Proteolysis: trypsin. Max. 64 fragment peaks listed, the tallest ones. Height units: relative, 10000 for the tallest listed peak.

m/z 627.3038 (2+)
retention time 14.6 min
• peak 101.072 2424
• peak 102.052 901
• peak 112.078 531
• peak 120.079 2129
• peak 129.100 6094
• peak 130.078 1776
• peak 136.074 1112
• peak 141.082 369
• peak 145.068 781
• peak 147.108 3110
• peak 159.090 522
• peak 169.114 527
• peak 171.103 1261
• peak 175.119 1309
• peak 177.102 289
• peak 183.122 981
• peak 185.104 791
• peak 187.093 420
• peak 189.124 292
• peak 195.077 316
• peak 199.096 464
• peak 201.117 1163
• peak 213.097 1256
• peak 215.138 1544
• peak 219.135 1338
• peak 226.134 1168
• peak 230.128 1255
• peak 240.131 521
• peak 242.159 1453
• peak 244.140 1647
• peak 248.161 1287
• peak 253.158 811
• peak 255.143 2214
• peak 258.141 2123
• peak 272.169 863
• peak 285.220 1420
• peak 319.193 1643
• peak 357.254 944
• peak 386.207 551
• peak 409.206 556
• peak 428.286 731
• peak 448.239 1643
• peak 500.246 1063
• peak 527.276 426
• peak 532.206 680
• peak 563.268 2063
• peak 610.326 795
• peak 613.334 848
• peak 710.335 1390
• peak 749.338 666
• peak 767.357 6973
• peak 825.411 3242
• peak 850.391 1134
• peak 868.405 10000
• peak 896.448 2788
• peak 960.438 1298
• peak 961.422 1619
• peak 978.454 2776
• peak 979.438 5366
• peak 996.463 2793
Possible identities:
#1 SGIQTGFDEATK	very strong
Error: -0.4 ppm; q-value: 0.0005; Observed mass: 1252.593 Da
Peak assignments: 101.072: Q immonium | 120.079: F immonium | 248.161: y2 | 386.207: b4 | 448.239: y4 | 563.268: y5 | 710.335: y6 | 767.357: y7 | 850.391: y8-H2O | 868.405: y8 | 978.454: y9-H2O | 979.438: y9-NH3 | 996.463: y9